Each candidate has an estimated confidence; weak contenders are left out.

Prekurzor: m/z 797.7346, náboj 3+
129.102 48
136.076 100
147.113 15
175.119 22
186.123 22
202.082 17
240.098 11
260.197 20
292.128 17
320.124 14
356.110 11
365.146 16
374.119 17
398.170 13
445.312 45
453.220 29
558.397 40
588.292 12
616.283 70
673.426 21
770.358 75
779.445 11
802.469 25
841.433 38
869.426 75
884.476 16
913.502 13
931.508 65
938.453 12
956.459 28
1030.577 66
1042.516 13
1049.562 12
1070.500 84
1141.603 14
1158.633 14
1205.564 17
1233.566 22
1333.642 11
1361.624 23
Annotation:
147.113 → y1 +K
260.197 → y2 +L
445.312 → y4 +GK
558.397 → y5 +I
673.426 → y6 +D
802.469 → y7 +E
931.508 → y8 +E
1030.577 → y9 +V
1158.633 → y10 +Q
240.098 → b2 +[-17.0265]-QQ
453.220 → b4 +GR
616.283 → b5 +Y
770.358 → b7 +PG
869.426 → b8 +V
956.459 → b9 +S
1070.500 → b10 +N
1233.566 → b11 +Y
1361.624 → b12 +Q
129.102 → y1-H2O
913.502 → y8-H2O
1141.603 → y10-NH3
938.453 → b9-H2O
588.292 → a5
841.433 → a8
1205.564 → a11
186.123 → GK internal
202.082 → SN internal
292.128 → YQ internal
356.110 → EED-H2O internal
365.146 → SNY internal
374.119 → EED internal
136.076 → imm(Y)
Best candidate: [-17.0265]-QQGRYPGVSNYQVEEDIGKLK, probability 99%
PTMs: cyclisation to pyroglutamate on the N-terminus | Monoisotopic mass: 2390.1866 Da | Share of listed intensity explained: 91% | Cleavages seen: 16 of 20 | Species: Homo sapiens | Order taken from the database: Q1-Q2, G3-R4, P6-G7, G18-K19

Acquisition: Taxonomy: Homo sapiens. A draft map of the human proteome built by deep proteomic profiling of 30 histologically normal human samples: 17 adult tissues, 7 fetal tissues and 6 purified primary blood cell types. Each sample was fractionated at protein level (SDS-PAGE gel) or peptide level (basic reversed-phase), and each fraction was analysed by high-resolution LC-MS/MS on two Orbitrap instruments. Experimental condition: clinical group: histologically normal; time: fetal; material: ovary; extract: basic reversed-phase peptide fractionation; method: basic reversed-phase fractionation, LTQ Orbitrap Elite; fraction: 01. Proteins were digested with trypsin. Fragmentation mode: HCD.